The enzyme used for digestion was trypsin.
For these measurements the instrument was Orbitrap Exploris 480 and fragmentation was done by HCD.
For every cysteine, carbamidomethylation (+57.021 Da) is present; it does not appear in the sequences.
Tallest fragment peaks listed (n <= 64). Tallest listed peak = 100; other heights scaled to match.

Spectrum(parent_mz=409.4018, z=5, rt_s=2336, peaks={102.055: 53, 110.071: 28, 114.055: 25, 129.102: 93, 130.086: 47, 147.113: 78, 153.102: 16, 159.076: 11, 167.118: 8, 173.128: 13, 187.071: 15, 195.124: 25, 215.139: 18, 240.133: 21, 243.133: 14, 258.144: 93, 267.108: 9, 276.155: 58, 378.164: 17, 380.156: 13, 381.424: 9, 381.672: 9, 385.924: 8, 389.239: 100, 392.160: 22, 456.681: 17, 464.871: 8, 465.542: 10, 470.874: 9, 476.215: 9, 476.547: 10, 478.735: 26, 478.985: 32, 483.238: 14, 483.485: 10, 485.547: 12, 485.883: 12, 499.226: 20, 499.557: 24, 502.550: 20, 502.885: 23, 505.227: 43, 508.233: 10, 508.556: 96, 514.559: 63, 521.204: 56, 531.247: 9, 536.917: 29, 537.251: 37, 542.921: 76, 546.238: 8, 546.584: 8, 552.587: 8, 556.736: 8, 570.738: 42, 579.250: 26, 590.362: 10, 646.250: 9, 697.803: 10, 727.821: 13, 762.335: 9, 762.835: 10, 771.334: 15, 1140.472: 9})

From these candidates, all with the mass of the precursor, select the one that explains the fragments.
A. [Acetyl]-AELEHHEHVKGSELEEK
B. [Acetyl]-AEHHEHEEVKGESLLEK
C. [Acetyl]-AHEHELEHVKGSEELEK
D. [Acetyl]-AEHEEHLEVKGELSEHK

Answer: B

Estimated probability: 0.99
Labelled peaks:
m/z 147.113: y1
m/z 276.155: y2
m/z 389.239: y3
m/z 195.124: y3(2+)
m/z 114.055: b1
m/z 380.156: b3
m/z 392.160: b6(2+)
m/z 456.681: b7(2+)
m/z 521.204: b8(2+)
m/z 1140.472: b9
m/z 570.738: b9(2+)
m/z 727.821: b12(2+)
m/z 485.547: b12(3+)
m/z 771.334: b13(2+)
m/z 514.559: b13(3+)
m/z 129.102: y1-H2O
m/z 130.086: y1-NH3
m/z 258.144: y2-H2O
m/z 762.335: b13-H2O(2+)
m/z 159.076: int(GE-CO)
m/z 187.071: int(GE)
m/z 215.139: int(LE-CO)
m/z 243.133: int(LE)
m/z 267.108: int(EH)
m/z 102.055: Imm-E
m/z 110.071: Imm-H
m/z 485.883: b12(3+)+i
m/z 762.835: b13-H2O(2+)+i